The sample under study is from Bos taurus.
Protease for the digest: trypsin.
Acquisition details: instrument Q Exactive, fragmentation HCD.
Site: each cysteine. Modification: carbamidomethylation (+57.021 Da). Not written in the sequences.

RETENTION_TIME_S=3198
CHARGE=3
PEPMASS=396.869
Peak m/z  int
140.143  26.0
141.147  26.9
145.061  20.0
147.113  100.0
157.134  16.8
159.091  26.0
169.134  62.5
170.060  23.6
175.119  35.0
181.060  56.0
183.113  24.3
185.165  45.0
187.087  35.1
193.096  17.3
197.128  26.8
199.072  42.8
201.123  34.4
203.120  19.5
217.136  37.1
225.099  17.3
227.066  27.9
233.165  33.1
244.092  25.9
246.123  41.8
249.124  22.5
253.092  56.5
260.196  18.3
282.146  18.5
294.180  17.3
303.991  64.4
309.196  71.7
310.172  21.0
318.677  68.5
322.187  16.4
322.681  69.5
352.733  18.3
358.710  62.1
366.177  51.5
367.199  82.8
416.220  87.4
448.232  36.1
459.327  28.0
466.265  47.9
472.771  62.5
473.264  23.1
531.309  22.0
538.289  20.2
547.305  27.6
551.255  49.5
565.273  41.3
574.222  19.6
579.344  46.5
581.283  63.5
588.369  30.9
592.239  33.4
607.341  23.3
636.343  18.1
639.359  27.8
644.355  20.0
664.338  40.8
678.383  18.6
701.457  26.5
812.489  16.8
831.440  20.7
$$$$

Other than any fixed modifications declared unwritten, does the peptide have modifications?
Nope.

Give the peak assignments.
y1 147.113
b2-H2O 227.066
y2 310.172
y6²⁺ 358.710
internal LDH 366.177
y3 367.199
y7²⁺ 416.220
y4 466.265
y8²⁺ 472.771
y5 579.344
b5-H2O 592.239
y7 831.440

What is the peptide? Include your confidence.
EDLDHLVGYK
Match confidence: 99%
Close rivals: none found

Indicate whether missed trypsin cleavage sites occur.
None.